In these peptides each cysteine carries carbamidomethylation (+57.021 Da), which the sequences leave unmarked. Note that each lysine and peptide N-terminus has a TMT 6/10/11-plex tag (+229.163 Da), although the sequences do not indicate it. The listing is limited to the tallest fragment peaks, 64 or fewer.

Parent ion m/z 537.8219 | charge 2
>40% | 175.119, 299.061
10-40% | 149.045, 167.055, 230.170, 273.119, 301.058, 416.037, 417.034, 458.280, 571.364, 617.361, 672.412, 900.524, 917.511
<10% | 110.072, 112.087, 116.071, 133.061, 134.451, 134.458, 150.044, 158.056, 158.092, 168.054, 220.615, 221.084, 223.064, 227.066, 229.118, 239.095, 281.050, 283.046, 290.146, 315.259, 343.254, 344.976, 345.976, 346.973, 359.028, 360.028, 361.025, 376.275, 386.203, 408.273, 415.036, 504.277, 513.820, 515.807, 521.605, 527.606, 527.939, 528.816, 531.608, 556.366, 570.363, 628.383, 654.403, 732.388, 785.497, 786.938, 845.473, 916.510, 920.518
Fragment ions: y1 +R (175.119) | y2 +D (290.146) | y4 +TL (504.277) | y5 +I (617.361) | y6 +D (732.388) | b1 +L (343.254) | b2 +D (458.280) | b3 +I (571.364) | b4 +T (672.412) | b5 +L (785.497) | b6 +D (900.524) | y1-NH3 (158.092) | y2-NH3 (273.119) | y3-NH3 (386.203) | b4-H2O (654.403) | a1 (315.259) | parent-H2O²⁺ (528.816) | int(DI) (229.118) | imm R-NH3 (112.087) | tag ion (230.170)
Candidate: LDITLDR
Confidence in the match: secure
Not ruled out: -
Modified residues: only the fixed ones; Elemental formula: C44[13C]4H84N11[15N]O15; Explained intensity: 49%; Backbone bonds with an ion: 6 of 6; Observed mass: 1073.629 Da

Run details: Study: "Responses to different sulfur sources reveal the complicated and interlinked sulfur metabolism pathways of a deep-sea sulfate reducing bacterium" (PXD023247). The origin of the sample is Oceanidesulfovibrio marinus. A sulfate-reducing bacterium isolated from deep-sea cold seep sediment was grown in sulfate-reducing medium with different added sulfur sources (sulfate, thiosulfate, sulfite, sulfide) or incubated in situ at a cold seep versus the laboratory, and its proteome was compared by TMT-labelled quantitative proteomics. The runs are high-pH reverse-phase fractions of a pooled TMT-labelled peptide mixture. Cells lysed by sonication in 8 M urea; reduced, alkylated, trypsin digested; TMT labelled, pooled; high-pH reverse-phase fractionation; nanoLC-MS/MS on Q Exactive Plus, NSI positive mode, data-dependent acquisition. Sample conditions: run type: fraction series; strain: CS1; material: cells. Cleavage enzyme: trypsin. Instrument: Q Exactive Plus (fragmentation by HCD).